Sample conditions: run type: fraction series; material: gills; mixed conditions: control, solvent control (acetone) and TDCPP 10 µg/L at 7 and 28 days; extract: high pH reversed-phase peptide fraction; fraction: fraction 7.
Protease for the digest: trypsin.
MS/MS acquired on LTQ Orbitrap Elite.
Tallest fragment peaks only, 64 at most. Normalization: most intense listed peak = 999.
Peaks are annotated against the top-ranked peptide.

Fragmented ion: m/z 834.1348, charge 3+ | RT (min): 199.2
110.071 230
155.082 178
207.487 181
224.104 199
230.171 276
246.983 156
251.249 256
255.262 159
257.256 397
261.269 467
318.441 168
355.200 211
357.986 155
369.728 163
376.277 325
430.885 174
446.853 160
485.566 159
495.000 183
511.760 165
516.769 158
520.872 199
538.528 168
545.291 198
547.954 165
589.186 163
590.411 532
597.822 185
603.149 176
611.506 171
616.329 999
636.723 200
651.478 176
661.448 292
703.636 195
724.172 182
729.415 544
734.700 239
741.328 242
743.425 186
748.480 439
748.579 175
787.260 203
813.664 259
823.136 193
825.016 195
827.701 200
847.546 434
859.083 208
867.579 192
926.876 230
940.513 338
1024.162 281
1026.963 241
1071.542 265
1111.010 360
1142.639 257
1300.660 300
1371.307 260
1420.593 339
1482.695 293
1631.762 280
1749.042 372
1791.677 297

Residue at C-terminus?
Residue: lysine (K).

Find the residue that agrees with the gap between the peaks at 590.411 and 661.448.
The difference is 71.037, which corresponds to alanine (A), residue mass 71.037.

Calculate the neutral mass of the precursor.
2499.383 Da. Working: subtract the proton mass 1.00728 from the m/z, then multiply by 3.

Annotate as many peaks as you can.
376.277  y1
590.411  y3
661.448  y4
748.480  y5
847.546  y6
545.291  b2
616.329  b3
729.415  b4
940.513  b7
1071.542  b8
355.200  internal PGSL
230.171  cleaved tag

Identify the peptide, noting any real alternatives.
[TMT6plex]-EWAIPGGMVEPGSLVSATIK[TMT6plex]
P(correct): 99%
Other contenders: none

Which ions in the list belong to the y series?
y1, y3, y4, y5 and y6.